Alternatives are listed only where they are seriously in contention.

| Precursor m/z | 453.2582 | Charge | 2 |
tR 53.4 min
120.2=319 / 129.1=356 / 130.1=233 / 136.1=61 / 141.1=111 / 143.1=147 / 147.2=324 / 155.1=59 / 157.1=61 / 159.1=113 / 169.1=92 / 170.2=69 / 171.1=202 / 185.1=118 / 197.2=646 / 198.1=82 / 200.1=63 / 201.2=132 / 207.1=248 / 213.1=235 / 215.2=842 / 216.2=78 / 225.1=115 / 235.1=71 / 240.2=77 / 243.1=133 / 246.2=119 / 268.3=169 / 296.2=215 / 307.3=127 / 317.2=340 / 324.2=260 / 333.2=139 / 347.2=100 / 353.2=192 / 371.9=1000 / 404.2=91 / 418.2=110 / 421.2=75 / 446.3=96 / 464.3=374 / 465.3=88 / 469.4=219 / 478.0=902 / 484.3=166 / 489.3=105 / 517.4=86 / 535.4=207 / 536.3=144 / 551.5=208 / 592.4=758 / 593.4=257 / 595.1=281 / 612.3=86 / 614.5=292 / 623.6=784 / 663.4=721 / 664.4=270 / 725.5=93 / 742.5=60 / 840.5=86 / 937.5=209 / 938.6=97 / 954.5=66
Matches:
1. ELAGAFGLK | 0.99
Monoisotopic mass: 904.5018 Da; Error: +0.0 ppm; From protein: Luciferase-like domain-containing protein (MSMEI_0725, I7F6J0); Taxon: Mycolicibacterium smegmatis; Measured neutral mass: 904.502 Da; Order not shown by the fragments: E1-L2, G7-L8
Fragment ions: a2 = 215.2, y6 = 592.4, y7 = 663.4, y4 = 464.3, y1-H2O = 129.1, y3 = 317.2, y1 = 147.2, Imm-F = 120.2, y7 iso1 = 664.4, y6 iso1 = 593.4, b3-H2O = 296.2, y5 = 535.4, b4-H2O = 353.2, y5^2 = 268.3, b2 = 243.1, b2-H2O = 225.1, y4 iso1 = 465.3, b8-NH3 = 742.5

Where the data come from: The sample originates from Mycolicibacterium smegmatis. The sample was digested using trypsin. Measurements were performed with Orbitrap Fusion as the instrument. Fragments were measured at unit resolution, so match them within 0.5 m/z.